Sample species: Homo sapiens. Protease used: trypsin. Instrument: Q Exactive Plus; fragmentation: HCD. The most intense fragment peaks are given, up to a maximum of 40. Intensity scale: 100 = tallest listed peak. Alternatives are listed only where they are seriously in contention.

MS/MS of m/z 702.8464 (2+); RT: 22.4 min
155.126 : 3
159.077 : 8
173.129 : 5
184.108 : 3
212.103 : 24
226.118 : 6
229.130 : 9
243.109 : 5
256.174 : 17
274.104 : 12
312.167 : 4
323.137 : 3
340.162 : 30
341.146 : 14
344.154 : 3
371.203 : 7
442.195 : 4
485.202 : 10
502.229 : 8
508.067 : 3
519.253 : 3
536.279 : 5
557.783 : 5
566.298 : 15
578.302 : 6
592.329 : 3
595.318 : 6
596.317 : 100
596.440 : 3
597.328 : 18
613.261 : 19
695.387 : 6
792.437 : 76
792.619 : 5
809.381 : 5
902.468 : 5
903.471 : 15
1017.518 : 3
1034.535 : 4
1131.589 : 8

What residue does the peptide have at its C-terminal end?
Lysine, i.e. K.

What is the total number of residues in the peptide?
The peptide is 13 residues long.

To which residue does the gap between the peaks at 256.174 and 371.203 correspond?
The gap comes to 115.029. The residue that fits is aspartate (D), residue mass 115.027.

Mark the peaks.
y1 = 155.13; b2 = 159.08; internal PN-CO = 184.11; internal PN = 212.10; internal QP = 226.12; internal NQ = 243.11; y2 = 256.17; b3 = 274.10; internal PNQ = 340.16; internal PQD = 341.15; y3 = 371.20; internal PQDT = 442.20; b5 = 485.20; y10-NH3^2 = 557.78; y10^2 = 566.30; y5-H2O = 578.30; y5 = 596.32; b6 = 613.26; y6 = 695.39; y7 = 792.44; b8 = 809.38; y8-NH3 = 903.47; y9-NH3 = 1017.52; y9 = 1034.54; y10 = 1131.59

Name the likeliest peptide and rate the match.
1. TGDPNQPVPQDTK(+8.01) [confident]